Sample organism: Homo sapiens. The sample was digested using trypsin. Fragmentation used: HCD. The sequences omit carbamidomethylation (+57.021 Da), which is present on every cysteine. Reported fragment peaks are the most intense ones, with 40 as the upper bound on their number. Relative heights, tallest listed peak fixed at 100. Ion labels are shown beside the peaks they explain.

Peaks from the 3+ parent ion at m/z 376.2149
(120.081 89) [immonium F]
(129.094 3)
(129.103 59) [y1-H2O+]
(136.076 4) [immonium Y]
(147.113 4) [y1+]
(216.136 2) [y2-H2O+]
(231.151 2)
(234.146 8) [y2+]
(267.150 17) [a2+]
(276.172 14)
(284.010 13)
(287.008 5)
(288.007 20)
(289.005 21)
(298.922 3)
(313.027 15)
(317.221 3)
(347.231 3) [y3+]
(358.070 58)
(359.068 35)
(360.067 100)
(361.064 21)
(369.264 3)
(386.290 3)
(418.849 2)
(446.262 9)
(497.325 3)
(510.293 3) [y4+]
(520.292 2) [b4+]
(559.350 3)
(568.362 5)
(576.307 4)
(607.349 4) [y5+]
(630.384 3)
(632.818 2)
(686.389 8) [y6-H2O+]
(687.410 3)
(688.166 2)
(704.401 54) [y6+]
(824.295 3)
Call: FFKPPYLSK 0.99
Formula: C58H83N11O12; Theoretical neutral mass: 1125.6223 Da; Backbone bonds with an ion: 6 of 8; From protein: Protection of telomeres protein 1 (POT1, Q9NUX5); Location: 31-39; Residues the ladder does not order: F1-K3